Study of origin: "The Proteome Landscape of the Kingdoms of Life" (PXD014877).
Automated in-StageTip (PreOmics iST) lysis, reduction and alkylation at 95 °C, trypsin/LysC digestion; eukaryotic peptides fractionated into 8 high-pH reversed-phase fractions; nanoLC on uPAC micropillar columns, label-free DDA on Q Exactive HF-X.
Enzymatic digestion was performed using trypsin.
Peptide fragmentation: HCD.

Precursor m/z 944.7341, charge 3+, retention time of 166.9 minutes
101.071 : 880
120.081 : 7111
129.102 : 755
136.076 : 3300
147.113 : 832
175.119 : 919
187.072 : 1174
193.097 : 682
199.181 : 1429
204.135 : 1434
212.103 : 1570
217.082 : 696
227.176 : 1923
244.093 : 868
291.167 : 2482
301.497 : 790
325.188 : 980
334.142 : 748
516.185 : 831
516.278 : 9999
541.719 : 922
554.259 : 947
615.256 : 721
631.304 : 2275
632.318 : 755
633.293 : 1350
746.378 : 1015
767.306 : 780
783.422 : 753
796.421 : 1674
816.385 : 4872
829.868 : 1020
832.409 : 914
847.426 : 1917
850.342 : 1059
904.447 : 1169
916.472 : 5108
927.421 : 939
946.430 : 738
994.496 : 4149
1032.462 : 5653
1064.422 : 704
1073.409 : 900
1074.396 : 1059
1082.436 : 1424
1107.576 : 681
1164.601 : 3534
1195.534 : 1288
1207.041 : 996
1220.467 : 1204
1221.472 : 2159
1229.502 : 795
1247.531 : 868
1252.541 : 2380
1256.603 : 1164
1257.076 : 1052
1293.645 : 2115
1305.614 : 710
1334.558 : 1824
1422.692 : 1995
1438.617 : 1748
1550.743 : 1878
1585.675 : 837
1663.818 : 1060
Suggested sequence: QMDGTSFTMTFFGEGYSEGQDPQSGK, probability 90%
Modifications: none
Calculated mass: 2831.1691 Da
Precursor error: +4.0 ppm
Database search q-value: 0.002
Marked peaks: 147.11 is y1, 204.14 is y2, 291.17 is y3, 516.28 is y5, 631.30 is y6, 816.39 is y8, 1032.46 is y10, 1195.53 is y11, 1252.54 is y12, 1438.62 is y14, 1585.68 is y15, 767.31 is b7, 129.10 is y1-18, 927.42 is y9-18, 516.19 is b5-17, 850.34 is b8-18, 1082.44 is b10-18, 1229.50 is b11-18, 101.07 is a1, 187.07 is int. GE, 217.08 is int. SE, 244.09 is int. QD, 334.14 is int. TMT, 120.08 is imm F, 136.08 is imm Y